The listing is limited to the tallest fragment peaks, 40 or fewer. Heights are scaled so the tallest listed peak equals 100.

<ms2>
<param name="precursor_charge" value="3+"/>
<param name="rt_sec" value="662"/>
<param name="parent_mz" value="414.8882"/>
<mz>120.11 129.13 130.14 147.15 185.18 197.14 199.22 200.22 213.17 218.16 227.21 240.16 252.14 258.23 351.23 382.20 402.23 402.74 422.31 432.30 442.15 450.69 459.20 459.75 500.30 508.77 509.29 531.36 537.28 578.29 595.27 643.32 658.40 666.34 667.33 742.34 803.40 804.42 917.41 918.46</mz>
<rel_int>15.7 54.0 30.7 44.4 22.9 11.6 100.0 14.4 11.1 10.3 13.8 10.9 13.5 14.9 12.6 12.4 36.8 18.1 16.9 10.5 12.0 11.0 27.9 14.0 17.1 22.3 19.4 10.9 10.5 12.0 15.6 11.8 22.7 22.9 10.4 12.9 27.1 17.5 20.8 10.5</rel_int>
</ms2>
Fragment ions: 147.15 = y1 +K; 422.31 = y3 +FQ; 537.28 = y4 +D; 666.34 = y5 +E; 803.40 = y6 +H; 402.23 = y6²⁺; 917.41 = y7 +N; 459.20 = y7²⁺; 508.77 = y8²⁺ +V; 227.21 = b2 +LI; 129.13 = y1-H2O; 199.22 = a2; 120.11 = immonium F; 667.33 = y5 M+1; 804.42 = y6 M+1; 918.46 = y7 M+1
Best candidate: LIVNHEDFQK
Est. probability: 0.99
Modifications: none
Molecular formula: C56H87N15O17
Theoretical neutral mass: 1241.6404 Da
Matched intensity: 56%
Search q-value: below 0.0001
Protein's organism: Nitrosopumilus maritimus
Precursor neutral mass: 1241.643 Da
Order taken from the database: F8-Q9

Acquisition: The sample under study is from Nitrosopumilus maritimus SCM1. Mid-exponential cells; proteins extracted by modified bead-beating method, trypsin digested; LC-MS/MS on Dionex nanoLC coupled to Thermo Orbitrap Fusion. Sample details: strain: SCM1; material: whole cells; medium: trace metal clean medium with 1 mM ammonia. The proteins underwent trypsin digestion. The instrument was Orbitrap Fusion. Low-resolution MS/MS; allow 0.5 m/z on fragment masses.